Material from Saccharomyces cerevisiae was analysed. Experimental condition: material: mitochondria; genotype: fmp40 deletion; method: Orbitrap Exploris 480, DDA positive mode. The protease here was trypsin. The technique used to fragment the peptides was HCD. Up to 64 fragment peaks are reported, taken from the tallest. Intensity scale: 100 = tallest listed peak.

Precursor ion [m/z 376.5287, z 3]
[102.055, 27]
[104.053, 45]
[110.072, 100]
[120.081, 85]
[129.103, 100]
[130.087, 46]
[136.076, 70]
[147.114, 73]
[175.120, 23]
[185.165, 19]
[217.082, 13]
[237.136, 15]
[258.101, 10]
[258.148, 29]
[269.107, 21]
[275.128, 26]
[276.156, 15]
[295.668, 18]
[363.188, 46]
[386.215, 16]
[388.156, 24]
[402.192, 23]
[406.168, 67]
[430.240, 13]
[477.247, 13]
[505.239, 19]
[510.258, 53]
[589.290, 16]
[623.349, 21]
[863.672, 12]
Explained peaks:
147.114	y1
276.156	y2
363.188	y3
510.258	y4
623.349	y5
430.240	y7++
269.107	b2
406.168	b3
505.239	b4
129.103	y1-H2O
130.087	y1-NH3
258.148	y2-H2O
388.156	b3-H2O
217.082	internal-SE
237.136	internal-HV
275.128	internal-HH
102.055	imm E
104.053	imm M
110.072	imm H
120.081	imm F
Match: MHHVLFSEK
Conf.: secure, 99%
Alternatives: none found
Error: +4.4 ppm
Bond coverage: 7 of 8
Species: Saccharomyces cerevisiae
Observed mass: 1126.564 Da